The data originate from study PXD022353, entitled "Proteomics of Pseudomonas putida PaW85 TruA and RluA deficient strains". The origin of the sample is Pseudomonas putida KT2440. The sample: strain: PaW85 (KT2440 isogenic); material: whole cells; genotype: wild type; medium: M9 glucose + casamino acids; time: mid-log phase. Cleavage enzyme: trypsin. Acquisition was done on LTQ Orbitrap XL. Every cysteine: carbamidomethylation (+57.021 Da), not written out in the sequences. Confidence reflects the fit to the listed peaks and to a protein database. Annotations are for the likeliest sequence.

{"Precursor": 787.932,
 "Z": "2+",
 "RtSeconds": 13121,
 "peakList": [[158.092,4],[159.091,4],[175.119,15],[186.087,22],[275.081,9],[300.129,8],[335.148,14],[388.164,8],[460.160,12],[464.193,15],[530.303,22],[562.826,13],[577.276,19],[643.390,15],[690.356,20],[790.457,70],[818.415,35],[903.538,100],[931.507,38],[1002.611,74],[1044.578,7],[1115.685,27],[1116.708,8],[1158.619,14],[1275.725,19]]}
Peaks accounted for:
  158.092 a2
  175.119 y1
  186.087 b2
  275.081 int(NC)
  300.129 b3
  388.164 int(NCL)
  460.160 b4
  530.303 y4
  643.390 y5
  790.457 y6
  903.538 y7
  1002.611 y8
  1115.685 y9
  1275.725 y10
Peptide: NANCLVIFINQIR
Estimated probability: 0.90
Elemental formula: C69H115N21O19S | Theoretical neutral mass: 1573.8399 Da | Share of listed intensity explained: 68% | Bonds covered: 9 of 12 | Species: Pseudomonas putida | Order taken from the database: N1-A2, N10-I12
Probably co-isolated: GATGENLLQLLECR, charge 2, m/z 787.40; its peaks: y2 335.148, y3 464.193, y4 577.276, y5 690.356, y6 818.415, y7 931.507, y8 1044.578